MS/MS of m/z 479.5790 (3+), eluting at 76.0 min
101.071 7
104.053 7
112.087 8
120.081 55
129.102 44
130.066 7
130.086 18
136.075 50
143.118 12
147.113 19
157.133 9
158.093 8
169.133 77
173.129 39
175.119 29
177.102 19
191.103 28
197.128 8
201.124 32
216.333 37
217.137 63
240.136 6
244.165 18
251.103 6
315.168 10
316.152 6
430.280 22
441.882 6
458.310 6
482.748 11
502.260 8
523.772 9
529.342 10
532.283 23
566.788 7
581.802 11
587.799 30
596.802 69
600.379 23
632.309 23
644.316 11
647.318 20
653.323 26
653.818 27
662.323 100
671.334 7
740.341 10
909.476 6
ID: VFSVGGDLVEMQR
Assignment confidence: tentative, 60%
Annotated peaks:
b7+	662.32
imm. F	120.08
y1+	175.12
b7-H2O+	644.32
imm. R-NH3	112.09
y1-NH3+	158.09
imm. M	104.05
imm. Q	101.07

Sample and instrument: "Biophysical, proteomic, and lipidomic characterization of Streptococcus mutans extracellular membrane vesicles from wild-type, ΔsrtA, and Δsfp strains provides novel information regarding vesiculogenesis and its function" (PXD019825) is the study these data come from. This one is from Streptococcus mutans serotype C. Sample conditions: material: cytoplasmic membrane; medium: Terleckyj defined medium; genotype: srtA deletion. Proteins were digested with trypsin. These spectra were measured on Q Exactive HF.